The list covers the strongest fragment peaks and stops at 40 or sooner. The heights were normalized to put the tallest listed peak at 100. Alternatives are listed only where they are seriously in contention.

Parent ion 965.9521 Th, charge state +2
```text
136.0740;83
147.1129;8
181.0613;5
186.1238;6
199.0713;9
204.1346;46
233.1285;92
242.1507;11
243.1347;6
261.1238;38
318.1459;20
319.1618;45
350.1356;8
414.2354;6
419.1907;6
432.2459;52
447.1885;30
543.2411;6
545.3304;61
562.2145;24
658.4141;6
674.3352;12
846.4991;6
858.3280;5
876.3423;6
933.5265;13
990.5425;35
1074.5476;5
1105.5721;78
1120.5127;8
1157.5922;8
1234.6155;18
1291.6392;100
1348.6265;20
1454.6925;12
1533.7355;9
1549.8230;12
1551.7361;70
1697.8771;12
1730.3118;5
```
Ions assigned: 136.0740 [immonium Y], 147.1129 [y1], 186.1238 [y2-H2O], 199.0713 [b2-H2O], 204.1346 [y2], 233.1285 [int(YP-CO)], 261.1238 [int(YP)], 318.1459 [int(PYG)], 319.1618 [y3], 350.1356 [int(YGE)], 414.2354 [y4-H2O], 432.2459 [y4], 447.1885 [int(PYGE)], 545.3304 [y5], 562.2145 [int(PYGEN(deam))], 658.4141 [y6], 846.4991 [y8], 933.5265 [y9], 990.5425 [y10], 1105.5721 [y11], 1234.6155 [y12], 1291.6392 [y13], 1454.6925 [y14], 1533.7355 [y15-H2O]
Proposed sequence: ESYPYGEN(deam)GSSTIILDGK [secure]
Modified residues: deamidation on N8; Elemental formula: C84H127N19O33; Calculated mass: 1929.8844 Da; Explained intensity: 80%; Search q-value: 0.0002; Observed mass: 1929.890 Da

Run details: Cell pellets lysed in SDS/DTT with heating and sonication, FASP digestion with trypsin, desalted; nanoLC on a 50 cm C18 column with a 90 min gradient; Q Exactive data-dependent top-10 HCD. Recorded for this sample: organism: Treponema phagedenis; material: cell pellet. The sample was digested using trypsin. Tandem mass spectra were obtained on Q Exactive.